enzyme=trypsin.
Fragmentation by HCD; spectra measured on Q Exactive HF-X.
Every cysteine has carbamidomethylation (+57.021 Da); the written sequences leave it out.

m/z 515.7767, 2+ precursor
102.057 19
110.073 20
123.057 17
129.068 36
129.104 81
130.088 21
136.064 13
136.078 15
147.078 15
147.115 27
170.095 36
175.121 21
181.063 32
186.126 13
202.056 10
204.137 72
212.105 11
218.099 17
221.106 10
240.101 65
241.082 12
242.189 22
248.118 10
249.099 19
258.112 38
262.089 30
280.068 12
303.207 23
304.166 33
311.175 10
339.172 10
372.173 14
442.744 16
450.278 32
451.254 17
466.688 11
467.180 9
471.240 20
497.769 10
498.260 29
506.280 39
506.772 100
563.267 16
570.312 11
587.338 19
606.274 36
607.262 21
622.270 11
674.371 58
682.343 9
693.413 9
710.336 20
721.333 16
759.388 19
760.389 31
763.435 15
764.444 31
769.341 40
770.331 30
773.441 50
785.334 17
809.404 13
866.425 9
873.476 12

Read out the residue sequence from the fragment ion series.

At charge 2+, a precursor m/z of 515.7767 gives a neutral mass of 1029.539 Da.

From the C-terminus, the y series, with water plus one proton (19.018) as its origin:
y1 147.115: +128.097 = K
y2 204.137: +57.022 = G
y3 303.207: +99.070 = V
y4 450.278: +147.071 = F
y5 587.338: +137.060 = H
y6 674.371: +87.033 = S
y7 773.441: +99.070 = V
The last y ion falls 257.11 short of MH+, which corresponds to a mass that would fit A + W, or E + Q

These steps get as far as <257.11>VSHFVGK, leaving the gaps open.

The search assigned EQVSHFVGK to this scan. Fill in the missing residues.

The gap of 257.11 is EQ, calculated 257.101.
Total: 1029.524 Da calculated, 1029.539 Da from the precursor.

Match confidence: 99%
Matched peaks: y1 at 147.115 | y2 at 204.137 | y3 at 303.207 | y4 at 450.278 | y5 at 587.338 | y6 at 674.371 | y7 at 773.441 | y8++ at 451.254 | b2 at 258.112 | y1-H2O at 129.104 | y1-NH3 at 130.088 | y2-H2O at 186.126 | y5-NH3 at 570.312 | y8-NH3++ at 442.744 | b2-H2O at 240.101 | b2-NH3 at 241.082 | b3-H2O at 339.172 | b5-H2O at 563.267 | b6-H2O at 710.336 | b7-H2O at 809.404 | b8-H2O at 866.425 | a1 at 102.057 | p-H2O++ at 506.772 | int(SHF) at 372.173 | int(VSHF) at 471.240 | imm H at 110.073